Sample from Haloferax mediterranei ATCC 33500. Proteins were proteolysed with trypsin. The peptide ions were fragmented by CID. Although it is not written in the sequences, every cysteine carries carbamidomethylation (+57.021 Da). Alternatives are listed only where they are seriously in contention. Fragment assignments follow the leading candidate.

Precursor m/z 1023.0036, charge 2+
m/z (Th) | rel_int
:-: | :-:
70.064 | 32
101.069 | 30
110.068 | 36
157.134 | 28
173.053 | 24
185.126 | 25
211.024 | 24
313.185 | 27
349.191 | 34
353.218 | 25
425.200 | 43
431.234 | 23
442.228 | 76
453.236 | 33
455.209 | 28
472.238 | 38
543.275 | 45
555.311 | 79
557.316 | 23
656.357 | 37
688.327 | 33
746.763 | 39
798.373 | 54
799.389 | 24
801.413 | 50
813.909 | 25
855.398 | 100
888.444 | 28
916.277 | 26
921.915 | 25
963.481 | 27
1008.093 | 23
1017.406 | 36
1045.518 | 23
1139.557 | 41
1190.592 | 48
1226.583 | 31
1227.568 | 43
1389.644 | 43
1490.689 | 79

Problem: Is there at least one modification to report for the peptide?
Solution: Modifications to report: none.

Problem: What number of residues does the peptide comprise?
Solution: 18 amino acid residues.

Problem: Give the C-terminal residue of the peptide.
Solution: Arginine, written R.

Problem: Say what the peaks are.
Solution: y7 855.398; b5 555.311; y13 1490.689; b4 442.228; y6 798.373; b7-H2O 801.413; b11 1190.592; y12 1389.644; b4-NH3 425.200; y10 1139.557; int(QEIT) 472.238; b6 656.357; Imm-P 70.064; y11 1226.583; Imm-Q 101.069; b8-H2O 888.444; a2 157.134; b3 313.185; b9 963.481; b2 185.126

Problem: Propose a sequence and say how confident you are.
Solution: {"AIQEITYSGNLGPYTFDR": "firm"}

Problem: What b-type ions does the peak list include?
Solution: b2, b3, b4, b5, b6, b9 and b11.

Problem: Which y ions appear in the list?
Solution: y6, y7, y10, y11, y12 and y13.